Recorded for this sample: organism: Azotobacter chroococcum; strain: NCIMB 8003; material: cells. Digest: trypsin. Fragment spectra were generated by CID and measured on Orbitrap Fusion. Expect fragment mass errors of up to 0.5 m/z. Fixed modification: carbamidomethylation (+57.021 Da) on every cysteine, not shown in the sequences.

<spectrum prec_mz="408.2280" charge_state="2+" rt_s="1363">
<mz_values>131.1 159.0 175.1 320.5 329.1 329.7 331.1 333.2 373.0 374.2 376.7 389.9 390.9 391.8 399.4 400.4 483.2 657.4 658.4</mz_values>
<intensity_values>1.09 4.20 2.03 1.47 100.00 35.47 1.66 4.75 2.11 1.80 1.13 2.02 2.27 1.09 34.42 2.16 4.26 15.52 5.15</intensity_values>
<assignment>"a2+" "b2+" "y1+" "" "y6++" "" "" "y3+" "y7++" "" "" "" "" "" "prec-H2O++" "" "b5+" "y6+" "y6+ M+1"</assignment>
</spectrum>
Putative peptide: ASPNLGTR, confident
Modifications: none
Molecular formula: C33H58N12O12
Order not fixed by the main ion series: P3-L5, G6-T7